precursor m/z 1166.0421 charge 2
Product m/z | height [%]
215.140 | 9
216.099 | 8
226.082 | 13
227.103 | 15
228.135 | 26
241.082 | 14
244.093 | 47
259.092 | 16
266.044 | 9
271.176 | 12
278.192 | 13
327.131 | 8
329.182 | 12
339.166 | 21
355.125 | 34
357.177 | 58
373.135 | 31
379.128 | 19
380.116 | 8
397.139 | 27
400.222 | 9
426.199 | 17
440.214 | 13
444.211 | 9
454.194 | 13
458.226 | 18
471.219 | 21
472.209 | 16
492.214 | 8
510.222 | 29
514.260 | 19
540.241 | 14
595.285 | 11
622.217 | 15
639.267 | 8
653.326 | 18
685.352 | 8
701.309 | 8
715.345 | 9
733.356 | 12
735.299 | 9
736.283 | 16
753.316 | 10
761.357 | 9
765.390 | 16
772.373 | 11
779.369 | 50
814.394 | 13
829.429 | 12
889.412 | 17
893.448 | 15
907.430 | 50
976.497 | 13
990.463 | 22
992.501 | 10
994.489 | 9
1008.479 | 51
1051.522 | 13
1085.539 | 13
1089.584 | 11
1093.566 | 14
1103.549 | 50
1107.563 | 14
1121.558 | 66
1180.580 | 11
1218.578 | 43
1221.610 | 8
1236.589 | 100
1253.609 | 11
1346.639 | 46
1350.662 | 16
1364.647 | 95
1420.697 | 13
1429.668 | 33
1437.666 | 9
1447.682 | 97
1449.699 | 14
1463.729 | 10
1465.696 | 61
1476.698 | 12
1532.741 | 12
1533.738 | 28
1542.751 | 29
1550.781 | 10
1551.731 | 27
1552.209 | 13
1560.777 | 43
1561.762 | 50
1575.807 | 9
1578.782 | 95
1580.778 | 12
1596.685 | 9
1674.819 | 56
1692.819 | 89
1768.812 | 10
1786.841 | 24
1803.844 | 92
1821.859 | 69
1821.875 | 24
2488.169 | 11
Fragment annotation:
* 215.140 = internal TL
* 216.099 = internal EN-CO
* 226.082 = internal EN-H2O
* 228.135 = internal LN
* 241.082 = b2-H2O
* 244.093 = internal EN
* 259.092 = b2
* 266.044 = internal NC(+47.98)
* 329.182 = internal TLN
* 355.125 = b3-H2O
* 357.177 = internal LDQ
* 373.135 = b3
* 379.128 = y3-H2O
* 380.116 = y3-NH3
* 397.139 = y3
* 444.211 = a4
* 454.194 = b4-H2O
* 458.226 = internal QTLD
* 471.219 = internal NELN
* 472.209 = b4
* 492.214 = y4-H2O
* 510.222 = y4
* 639.267 = y5
* 733.356 = b13++
* 735.299 = y6-H2O
* 736.283 = y6-NH3
* 753.316 = y6
* 761.357 = b7-H2O
* 779.369 = b7
* 889.412 = b8-H2O
* 907.430 = b8
* 990.463 = b9-H2O
* 1008.479 = b9
* 1093.566 = a10
* 1103.549 = b10-H2O
* 1121.558 = b10
* 1218.578 = b11-H2O
* 1236.589 = b11
* 1346.639 = b12-H2O
* 1364.647 = b12
* 1447.682 = b13-H2O
* 1465.696 = b13
* 1550.781 = a14
* 1560.777 = b14-H2O
* 1561.762 = b14-NH3
* 1578.782 = b14
* 1674.819 = b15-H2O
* 1692.819 = b15
* 1803.844 = b16-H2O
* 1821.859 = b16
ID: EENVGLHQTLDQTLNELNC(+47.98)I
Match confidence: fairly high
Not ruled out: none found
Molecular formula: C95H155N27O39S
Calculated mass: 2330.0696 Da
Cleavages seen: 14 of 19
Protein: Tropomyosin alpha-4 chain (TPM4, P67936)
Organism: Homo sapiens
Precursor neutral mass: 2330.070 Da

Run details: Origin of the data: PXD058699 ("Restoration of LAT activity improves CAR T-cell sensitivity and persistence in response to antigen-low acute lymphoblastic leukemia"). Sample organism: Homo sapiens. The study asks why CD22BBz CAR T-cells respond poorly to antigen-low leukemia, using SILAC phosphoproteomics. CD22BBz CAR Jurkat cells were co-incubated for 15 minutes with NALM6 cells expressing wild-type or low CD22. Heavy and light CAR-Jurkat cells were mixed per replicate, with label-flip in two of four replicates. Proteolytic enzyme: trypsin. The instrument used was Q Exactive HF-X. Fragment peaks have been charge-reduced to 1+ wherever their charge could be determined.